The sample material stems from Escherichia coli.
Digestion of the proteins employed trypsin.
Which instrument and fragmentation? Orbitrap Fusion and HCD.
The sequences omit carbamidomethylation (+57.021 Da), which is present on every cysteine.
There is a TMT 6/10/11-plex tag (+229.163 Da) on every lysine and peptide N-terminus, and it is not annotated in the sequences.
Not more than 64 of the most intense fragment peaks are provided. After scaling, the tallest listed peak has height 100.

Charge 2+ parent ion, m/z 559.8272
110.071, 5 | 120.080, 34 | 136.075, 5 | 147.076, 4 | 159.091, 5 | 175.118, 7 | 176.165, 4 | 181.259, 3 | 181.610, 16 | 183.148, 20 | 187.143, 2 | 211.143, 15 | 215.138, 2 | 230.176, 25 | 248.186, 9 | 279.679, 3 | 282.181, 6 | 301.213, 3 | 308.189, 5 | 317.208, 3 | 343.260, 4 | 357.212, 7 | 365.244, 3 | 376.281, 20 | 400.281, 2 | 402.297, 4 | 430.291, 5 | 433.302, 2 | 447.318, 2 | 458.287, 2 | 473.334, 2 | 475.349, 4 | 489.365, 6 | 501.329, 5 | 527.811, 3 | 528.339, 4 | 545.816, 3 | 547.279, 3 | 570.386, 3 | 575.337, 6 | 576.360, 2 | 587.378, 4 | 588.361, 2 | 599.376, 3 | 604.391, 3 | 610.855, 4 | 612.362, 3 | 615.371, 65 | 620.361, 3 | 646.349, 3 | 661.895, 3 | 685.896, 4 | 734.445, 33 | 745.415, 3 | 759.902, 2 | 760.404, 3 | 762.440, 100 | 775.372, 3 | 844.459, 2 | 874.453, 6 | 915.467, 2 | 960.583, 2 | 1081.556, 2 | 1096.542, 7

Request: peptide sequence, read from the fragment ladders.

Precursor m/z 559.8272 at 2+ works out to 1117.640 Da neutral mass.

b ladder, read from the N-terminal end, beginning with a proton (1.007):
b1 317.208: +316.201 = S with the terminal +229.16
b2 430.291: +113.083 = L/I
b3 501.329: +71.038 = A
b ion 615.371: +114.042 = a mass that would fit N, or G + G
b ion 762.440: +147.069 = F
What is left from the last b ion to MH+ less water: 338.20 = a gap that this step does not resolve

Result: SLA<gap 114.042>F<gap 338.20>, incomplete where a mass is shown. Any L could be I.

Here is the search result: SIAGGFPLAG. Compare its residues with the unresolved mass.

GG weighs 114.043, for the gap of 114.042.
PLAG weighs 338.195, for the gap of 338.20.
Whole peptide: calculated 1117.633 Da, measured 1117.640.

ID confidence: 98%
Annotated peaks:
762.440: b6
615.371: b5
120.080: F immonium
734.445: a6
357.212: y4
430.291: b2
501.329: b3
402.297: a2
147.076: y2
587.378: a5
317.208: b1
473.334: a3